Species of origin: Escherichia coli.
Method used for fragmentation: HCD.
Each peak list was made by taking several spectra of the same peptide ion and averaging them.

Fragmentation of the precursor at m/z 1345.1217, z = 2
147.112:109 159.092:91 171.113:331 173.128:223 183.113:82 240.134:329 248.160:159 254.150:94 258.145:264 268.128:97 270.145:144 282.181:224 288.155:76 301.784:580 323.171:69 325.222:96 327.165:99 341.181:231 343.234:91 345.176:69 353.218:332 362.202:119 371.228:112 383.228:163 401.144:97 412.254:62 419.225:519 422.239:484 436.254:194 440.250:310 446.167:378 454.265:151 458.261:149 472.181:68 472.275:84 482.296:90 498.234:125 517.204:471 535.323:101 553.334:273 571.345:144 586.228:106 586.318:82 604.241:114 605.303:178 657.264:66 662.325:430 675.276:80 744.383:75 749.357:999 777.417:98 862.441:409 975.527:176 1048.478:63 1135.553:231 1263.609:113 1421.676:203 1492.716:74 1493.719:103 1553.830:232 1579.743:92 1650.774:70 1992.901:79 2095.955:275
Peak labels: 147.112 y1; 248.160 y2; 362.202 y3; 419.225 y4; 605.303 y5; 662.325 y6; 749.357 y7; 862.441 y8; 975.527 y9; 1135.553 y10; 1263.609 y11; 1421.676 y13; 1492.716 y14; 1579.743 y15; 1650.774 y16; 171.113 b2; 258.145 b3; 371.228 b4; 458.261 b5; 571.345 b6; 345.176 y3-NH3; 240.134 b3-H2O; 353.218 b4-H2O; 440.250 b5-H2O; 553.334 b6-H2O; 343.234 a4; 270.145 int SIS-H2O; 288.155 int SIS; 159.092 immonium W; 1493.719 y14 isotope
Proposed peptide: VASISLPT[+79.9663]SCASAGTQC[+57.0215]LISGWGNTK
Posterior probability: 0.60
Other contenders: VASISLPTS[+79.9663]CASAGTQC[+57.0215]LISGWGNTK [0.35]
These differ only in where the modification sits.